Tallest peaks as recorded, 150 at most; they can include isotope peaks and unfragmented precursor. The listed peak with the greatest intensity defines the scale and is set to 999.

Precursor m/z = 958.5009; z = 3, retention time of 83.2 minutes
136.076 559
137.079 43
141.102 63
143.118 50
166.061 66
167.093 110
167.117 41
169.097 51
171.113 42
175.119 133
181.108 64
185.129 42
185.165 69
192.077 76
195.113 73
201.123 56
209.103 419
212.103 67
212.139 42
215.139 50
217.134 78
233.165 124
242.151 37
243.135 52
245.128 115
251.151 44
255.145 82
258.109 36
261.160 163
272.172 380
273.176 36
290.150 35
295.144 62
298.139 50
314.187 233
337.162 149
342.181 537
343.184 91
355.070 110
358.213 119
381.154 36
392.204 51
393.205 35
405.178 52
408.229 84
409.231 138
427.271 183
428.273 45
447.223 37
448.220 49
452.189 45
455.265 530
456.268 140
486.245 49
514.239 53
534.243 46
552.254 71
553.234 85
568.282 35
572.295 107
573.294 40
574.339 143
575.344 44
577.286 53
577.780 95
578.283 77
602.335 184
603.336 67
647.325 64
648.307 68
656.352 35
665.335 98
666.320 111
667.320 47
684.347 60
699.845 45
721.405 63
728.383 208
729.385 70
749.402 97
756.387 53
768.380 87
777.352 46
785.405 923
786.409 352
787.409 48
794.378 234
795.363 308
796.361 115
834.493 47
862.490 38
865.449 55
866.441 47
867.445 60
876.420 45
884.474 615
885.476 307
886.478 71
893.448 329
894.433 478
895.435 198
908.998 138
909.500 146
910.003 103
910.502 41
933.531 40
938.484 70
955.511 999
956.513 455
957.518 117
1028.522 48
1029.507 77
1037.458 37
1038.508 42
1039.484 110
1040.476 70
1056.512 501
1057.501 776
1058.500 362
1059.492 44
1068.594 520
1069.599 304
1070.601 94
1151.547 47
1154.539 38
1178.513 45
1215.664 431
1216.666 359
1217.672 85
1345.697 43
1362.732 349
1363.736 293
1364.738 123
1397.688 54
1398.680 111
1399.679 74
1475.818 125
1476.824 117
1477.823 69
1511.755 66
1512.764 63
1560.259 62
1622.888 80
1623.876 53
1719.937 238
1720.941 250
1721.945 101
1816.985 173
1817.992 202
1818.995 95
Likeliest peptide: AHQNTLEVYPPFLFFLAVGGVYHPR via the M+1 peak [0.70] / AHQN[+0.9840]TLEVYPPFLFFLAVGGVYHPR [0.15]
The 1 Da shift has two readings: isotope or deamidation.
Protein match: Glutathione S-transferase 3, mitochondrial (MGST3, O14880) | Observed mass: 2872.481 Da (M+1 peak)
Annotated peaks, taking the likeliest candidate:
immonium Y 136.076
immonium Y isotope 137.079
AV-CO internal 143.118
PP-CO internal 167.117
AV internal 171.113
y1 175.119
a2 181.108
LA internal 185.129
PP internal 195.113
b2 209.103
TL internal 215.139
PF-CO internal 217.134
FL-CO internal 233.165
LE internal 243.135
PF internal 245.128
y2-NH3 255.145
FL internal 261.160
y2 272.172
y2 isotope 273.176
FF internal 295.144
b3 337.162
PPF internal 342.181
PPF internal isotope 343.184
PFL internal 358.213
y3-NH3 392.204
FLF internal 408.229
y3 409.231
b8++ 447.223
PPFL internal 455.265
PPFL internal isotope 456.268
b5-H2O 534.243
b5 552.254
b10-H2O++ 568.282
y4 572.295
y4 isotope 573.294
b10++ 577.286
PPFLF internal 602.335
PPFLF internal isotope 603.336
b6-H2O 647.325
b6-NH3 648.307
b6 665.335
y6 728.383
y6 isotope 729.385
PPFLFF internal 749.402
y7-NH3 768.380
b7-NH3 777.352
y7 785.405
y7 isotope 786.409
y7 2nd isotope 787.409
b7 794.378
a8 865.449
y8-NH3 867.445
b8-NH3 876.420
y8 884.474
y8 isotope 885.476
y8 2nd isotope 886.478
b8 893.448
y16++ 908.998
y16++ isotope 909.500
y16++ 2nd isotope 910.003
y16++ 3rd isotope 910.502
y9-NH3 938.484
y9 955.511
y9 isotope 956.513
y9 2nd isotope 957.518
a9 1028.522
b9-H2O 1038.508
b9-NH3 1039.484
b9 1056.512
y10 1068.594
y10 isotope 1069.599
y10 2nd isotope 1070.601
y11 1215.664
y11 isotope 1216.666
y11 2nd isotope 1217.672
y12-NH3 1345.697
y12 1362.732
y12 isotope 1363.736
y12 2nd isotope 1364.738
b12 1397.688
b12 isotope 1398.680
b12 2nd isotope 1399.679
y13 1475.818
y13 isotope 1476.824
y13 2nd isotope 1477.823
y14 1622.888
y15 1719.937
y15 isotope 1720.941
y15 2nd isotope 1721.945
y16 1816.985
y16 isotope 1817.992
y16 2nd isotope 1818.995

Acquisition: Sample origin: Homo sapiens. Sample conditions: clinical group: histologically normal; time: fetal; material: heart; extract: SDS-PAGE gel protein fractionation; method: gel fractionation, LTQ Orbitrap Velos; fraction: 23. Proteolysis was carried out with trypsin. Fragmentation used: HCD.